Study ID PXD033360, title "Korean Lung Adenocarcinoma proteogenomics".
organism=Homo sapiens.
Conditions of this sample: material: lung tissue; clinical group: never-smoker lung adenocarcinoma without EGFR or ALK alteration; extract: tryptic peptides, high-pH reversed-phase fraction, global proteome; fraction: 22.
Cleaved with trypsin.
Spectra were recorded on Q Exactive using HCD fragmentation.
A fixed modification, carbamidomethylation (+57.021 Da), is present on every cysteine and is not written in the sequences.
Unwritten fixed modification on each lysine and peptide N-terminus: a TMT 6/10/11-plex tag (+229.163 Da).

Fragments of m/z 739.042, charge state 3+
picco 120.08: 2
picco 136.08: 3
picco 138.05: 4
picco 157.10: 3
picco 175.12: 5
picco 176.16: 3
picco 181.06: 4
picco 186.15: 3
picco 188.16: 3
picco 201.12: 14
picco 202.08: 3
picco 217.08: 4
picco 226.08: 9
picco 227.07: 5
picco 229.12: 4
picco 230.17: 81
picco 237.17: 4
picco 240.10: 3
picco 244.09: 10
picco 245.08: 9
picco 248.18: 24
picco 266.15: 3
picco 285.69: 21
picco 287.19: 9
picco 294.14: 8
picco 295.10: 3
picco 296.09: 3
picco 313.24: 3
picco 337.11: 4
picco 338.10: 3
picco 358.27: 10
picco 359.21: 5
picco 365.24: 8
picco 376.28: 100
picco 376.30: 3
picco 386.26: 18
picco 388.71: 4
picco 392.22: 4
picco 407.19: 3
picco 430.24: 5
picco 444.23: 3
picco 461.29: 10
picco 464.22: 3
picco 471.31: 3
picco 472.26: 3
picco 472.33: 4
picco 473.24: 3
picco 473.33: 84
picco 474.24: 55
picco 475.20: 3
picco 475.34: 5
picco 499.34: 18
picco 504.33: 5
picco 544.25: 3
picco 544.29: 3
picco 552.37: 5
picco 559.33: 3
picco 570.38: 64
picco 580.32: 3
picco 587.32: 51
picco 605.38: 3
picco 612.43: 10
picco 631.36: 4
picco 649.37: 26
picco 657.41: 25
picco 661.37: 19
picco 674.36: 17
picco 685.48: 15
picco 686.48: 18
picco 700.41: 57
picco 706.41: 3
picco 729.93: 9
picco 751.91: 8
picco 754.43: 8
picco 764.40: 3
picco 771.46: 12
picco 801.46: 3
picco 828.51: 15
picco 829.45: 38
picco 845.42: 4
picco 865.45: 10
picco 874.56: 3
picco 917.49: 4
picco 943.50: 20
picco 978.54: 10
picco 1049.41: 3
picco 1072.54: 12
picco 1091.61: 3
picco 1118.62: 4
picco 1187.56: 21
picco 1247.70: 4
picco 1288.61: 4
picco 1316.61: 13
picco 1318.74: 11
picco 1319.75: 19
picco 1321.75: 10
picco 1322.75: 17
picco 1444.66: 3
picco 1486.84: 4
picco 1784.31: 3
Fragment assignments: y(1) (376.28), y(2) (473.33), y(2)^2+ (237.17), y(3) (570.38), y(3)^2+ (285.69), y(4) (657.41), y(5) (771.46), b(1) (359.21), b(2) (474.24), b(3) (587.32), b(4) (700.41), b(5) (829.45), b(6) (943.50), b(7) (1072.54), b(8) (1187.56), b(9) (1316.61), b(10) (1444.66), y(1)-H2O (358.27), y(3)-H2O (552.37), y(5)-NH3 (754.43), a(3) (559.33), a(5) (801.46), a(9) (1288.61), internal DI-CO (201.12), internal NS (202.08), internal ED-CO (217.08), internal EN-H2O (226.08), internal ED-H2O (227.07), internal DI (229.12), internal EN (244.09), internal ED (245.08), cleaved tag (230.17)
First choice: EDILENEDEQNSPPK [near certain, 99%]
PTMs: only the fixed ones; Molecular formula: C88[13C]8H153N21[15N]2O36; Matched intensity: 62%; Bond coverage: 14 of 14; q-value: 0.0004; Protein: Sister chromatid cohesion protein PDS5 homolog B (PDS5B, Q9NTI5); Species: Homo sapiens; Measured neutral mass: 2214.104 Da; Order not fixed by the main ion series: none